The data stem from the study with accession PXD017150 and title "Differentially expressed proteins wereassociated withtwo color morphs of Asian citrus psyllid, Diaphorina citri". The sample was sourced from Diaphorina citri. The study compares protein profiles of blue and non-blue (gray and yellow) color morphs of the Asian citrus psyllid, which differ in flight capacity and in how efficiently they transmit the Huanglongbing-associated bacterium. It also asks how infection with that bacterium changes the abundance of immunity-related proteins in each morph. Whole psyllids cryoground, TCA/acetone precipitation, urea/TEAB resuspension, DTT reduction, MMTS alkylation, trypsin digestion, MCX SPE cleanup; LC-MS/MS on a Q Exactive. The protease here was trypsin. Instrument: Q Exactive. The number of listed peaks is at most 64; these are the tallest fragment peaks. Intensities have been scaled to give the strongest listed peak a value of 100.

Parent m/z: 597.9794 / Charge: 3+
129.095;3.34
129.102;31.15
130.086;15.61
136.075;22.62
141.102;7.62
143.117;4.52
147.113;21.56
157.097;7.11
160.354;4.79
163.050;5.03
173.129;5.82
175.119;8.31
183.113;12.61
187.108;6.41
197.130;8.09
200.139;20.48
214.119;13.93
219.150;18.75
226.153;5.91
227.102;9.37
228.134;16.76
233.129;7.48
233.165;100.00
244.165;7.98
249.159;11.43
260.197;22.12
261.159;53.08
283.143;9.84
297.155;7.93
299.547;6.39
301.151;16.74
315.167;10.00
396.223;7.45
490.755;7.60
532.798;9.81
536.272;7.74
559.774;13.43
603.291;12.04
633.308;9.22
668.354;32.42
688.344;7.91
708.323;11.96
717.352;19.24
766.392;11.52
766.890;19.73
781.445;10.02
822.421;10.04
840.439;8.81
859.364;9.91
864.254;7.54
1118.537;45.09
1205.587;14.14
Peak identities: y1 147.113, y2 260.197, y5 633.308, y9 1118.537, y9++ 559.774, y10 1205.587, y10++ 603.291, y12++ 688.344, y14++ 766.392, b2 261.159, y1-H2O 129.102, y1-NH3 130.086, a2 233.165, int(VG) 157.097, int(VGG) 214.119, int(PE) 227.102, int(GGL) 228.134, int(GGLS) 315.167, y14++ iso1 766.890
Assignment: IFVGGLSPEMKDEEIK
Est. probability: 90%
Chemical formula: C80H130N18O26S
Error: +2.2 ppm
Matched intensity: 56%
Cleavages seen: 7 of 15
Precursor neutral mass: 1790.916 Da
Residues the ladder does not order: I1-F2, V3-G4, G5-L6, P8-K11, D12-E14